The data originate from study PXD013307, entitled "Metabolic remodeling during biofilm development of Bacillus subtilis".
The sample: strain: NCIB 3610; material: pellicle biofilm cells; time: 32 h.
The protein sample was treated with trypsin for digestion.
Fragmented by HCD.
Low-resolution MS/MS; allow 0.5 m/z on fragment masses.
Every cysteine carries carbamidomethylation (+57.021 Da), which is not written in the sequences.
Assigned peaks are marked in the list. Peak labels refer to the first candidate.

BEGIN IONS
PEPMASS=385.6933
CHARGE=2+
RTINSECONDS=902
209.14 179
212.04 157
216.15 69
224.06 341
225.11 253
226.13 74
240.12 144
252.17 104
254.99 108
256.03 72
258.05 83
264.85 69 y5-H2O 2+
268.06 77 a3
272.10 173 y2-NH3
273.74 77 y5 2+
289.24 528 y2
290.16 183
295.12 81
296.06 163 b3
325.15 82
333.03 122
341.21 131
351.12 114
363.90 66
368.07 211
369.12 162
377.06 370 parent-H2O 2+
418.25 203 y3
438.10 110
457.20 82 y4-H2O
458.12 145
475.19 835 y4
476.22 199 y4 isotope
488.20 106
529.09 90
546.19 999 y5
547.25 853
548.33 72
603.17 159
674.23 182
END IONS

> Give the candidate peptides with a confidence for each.
(-17.03)-QLAGENR
ID confidence: 99%

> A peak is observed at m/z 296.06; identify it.
It is b3 at m/z 296.06: the first 3 residues (QLA), charge 1+.

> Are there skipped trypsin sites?
No missed cleavages.

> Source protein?
ATP synthase subunit delta (atpH, P37811), residues 175 to 181.